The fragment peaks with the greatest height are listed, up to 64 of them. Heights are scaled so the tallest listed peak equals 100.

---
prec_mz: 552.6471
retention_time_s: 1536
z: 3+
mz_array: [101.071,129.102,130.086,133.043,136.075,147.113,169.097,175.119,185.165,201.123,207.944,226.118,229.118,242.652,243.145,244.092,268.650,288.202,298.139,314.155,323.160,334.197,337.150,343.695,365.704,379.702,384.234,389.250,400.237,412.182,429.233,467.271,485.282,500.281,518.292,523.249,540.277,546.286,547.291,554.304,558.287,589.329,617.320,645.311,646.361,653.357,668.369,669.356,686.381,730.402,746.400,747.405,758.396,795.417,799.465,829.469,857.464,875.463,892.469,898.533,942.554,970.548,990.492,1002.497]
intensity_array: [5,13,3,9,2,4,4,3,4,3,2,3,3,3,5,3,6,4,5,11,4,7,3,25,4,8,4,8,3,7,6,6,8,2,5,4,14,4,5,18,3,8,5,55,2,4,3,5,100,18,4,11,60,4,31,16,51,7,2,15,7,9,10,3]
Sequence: RAGVTC(+57.02)IVLPAENKK
Match confidence: 99%
Calculated monoisotopic mass: 1654.9189 Da; Error: +0.4 ppm; Bond coverage: 10 of 14; From protein: Lon protease homolog, mitochondrial (LONP1, P36776); Location: 904-918; Neutral mass: 1654.919 Da; Order not shown by the fragments: R1-V4, N13-K14
Assigned peaks:
147.113 y1+
389.250 y3+
518.292 y4+
589.329 y5+
686.381 y6+
343.695 y6++
799.465 y7+
400.237 y7++
898.533 y8+
384.234 b4+
485.282 b5+
243.145 b5++
645.311 b6+
323.160 b6++
758.396 b7+
379.702 b7++
857.464 b8+
429.233 b8++
970.548 b9+
129.102 y1-H2O+
130.086 y1-NH3+
500.281 y4-H2O+
668.369 y6-H2O+
669.356 y6-NH3+
467.271 b5-H2O+
314.155 b6-H2O++
746.400 b14-H2O++
617.320 a6+
730.402 a7+
829.469 a8+
942.554 a9+
169.097 internal-PA
201.123 internal-VT
244.092 internal-EN
298.139 internal-PAE
412.182 internal-PAEN
540.277 internal-PAENK
133.043 immonium C(cam)

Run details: The sample material stems from Homo sapiens. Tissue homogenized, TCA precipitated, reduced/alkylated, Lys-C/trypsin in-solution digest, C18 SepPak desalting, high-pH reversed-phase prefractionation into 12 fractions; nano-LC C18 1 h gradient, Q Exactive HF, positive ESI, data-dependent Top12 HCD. Peptides were produced with trypsin as the protease. Spectra were acquired by HCD fragmentation.